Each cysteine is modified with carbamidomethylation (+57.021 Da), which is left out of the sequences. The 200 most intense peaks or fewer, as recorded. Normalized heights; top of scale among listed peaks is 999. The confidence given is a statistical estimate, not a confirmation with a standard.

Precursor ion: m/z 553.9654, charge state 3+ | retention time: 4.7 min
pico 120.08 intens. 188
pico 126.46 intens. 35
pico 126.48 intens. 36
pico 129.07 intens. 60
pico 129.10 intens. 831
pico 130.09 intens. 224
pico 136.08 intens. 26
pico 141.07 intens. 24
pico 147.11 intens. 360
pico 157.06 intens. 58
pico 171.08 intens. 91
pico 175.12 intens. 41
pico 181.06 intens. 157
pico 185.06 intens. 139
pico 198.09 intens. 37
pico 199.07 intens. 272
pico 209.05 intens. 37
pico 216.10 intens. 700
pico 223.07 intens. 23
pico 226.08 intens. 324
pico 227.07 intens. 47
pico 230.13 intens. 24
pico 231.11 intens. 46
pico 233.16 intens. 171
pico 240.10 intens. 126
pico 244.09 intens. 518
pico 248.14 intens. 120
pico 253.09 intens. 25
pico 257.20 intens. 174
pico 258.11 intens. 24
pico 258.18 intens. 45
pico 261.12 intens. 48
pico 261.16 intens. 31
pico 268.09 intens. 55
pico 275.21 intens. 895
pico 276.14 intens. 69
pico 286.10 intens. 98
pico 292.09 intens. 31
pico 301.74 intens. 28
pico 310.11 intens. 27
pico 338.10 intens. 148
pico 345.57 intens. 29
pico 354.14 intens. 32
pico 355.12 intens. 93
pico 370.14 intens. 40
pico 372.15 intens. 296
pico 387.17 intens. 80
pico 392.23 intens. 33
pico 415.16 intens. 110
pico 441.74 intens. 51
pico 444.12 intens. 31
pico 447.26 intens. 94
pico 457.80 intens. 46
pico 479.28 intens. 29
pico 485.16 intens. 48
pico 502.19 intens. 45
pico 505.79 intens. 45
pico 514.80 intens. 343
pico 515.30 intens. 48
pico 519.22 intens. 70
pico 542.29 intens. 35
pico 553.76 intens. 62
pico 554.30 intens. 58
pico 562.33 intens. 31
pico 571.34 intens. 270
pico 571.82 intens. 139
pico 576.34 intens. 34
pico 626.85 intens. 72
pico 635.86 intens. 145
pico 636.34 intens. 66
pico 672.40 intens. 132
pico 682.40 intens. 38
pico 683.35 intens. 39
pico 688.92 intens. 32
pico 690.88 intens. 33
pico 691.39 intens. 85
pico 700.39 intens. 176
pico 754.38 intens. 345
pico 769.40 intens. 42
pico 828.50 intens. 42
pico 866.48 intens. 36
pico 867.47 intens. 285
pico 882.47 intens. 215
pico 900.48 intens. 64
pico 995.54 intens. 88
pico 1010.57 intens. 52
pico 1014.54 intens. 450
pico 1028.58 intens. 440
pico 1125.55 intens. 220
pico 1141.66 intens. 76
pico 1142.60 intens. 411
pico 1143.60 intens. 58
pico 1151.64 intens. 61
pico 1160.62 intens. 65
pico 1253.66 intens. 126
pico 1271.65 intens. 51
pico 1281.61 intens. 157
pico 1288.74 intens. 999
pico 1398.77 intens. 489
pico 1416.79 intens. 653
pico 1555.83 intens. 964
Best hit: NEQFIAERPKGDKK
Estimated confidence: high, 99%
PTMs: none | Monoisotopic mass: 1658.8740 Da | Matched intensity: 56% | Cleavages seen: 10 of 13 | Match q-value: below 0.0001 | Source protein: NUP133 protein (SMACR_06181, A0A8S8ZYP3) | Species: Sordaria macrospora | Precursor neutral mass: 1658.874 Da
Interpreted peaks: y11 at 1288.74; y2 at 275.21; y1-H2O at 129.10; a2 at 216.10; y12 at 1416.79; b2 at 244.09; y9 at 1028.58; y1 at 147.11; y9^2 at 514.80; b2-H2O at 226.08; b3 at 372.15; y10^2 at 571.34; y1-NH3 at 130.09; immonium F at 120.08; y12-NH3^2 at 700.39; y2-H2O at 257.20; internal-FI-CO at 233.16; y6 at 672.40; internal-EQ-H2O at 240.10; internal-QF-CO at 248.14; y4 at 447.26; b3-NH3 at 355.12; y10 at 1141.66; b4 at 519.22; internal-QF at 276.14; y9-H2O at 1010.57; y9^2 isotope at 515.30; b2-NH3 at 227.07; y2-NH3 at 258.18; y9-H2O^2 at 505.79; b4-NH3 at 502.19; y7 at 828.50; b3-H2O at 354.14; y10-H2O^2 at 562.33; internal-FI at 261.16; y8^2 at 479.28; internal-EQ at 258.11

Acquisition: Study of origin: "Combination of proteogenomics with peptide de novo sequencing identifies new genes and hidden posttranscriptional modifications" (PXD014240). Sample origin: Sordaria macrospora. The sample: strain: R19027 (wild type); genotype: wild type; genome: PRJNA391581; material: mycelium; time: 7 days; medium: BMM liquid medium; method: trypsin digestion, pH 8. Protease: trypsin.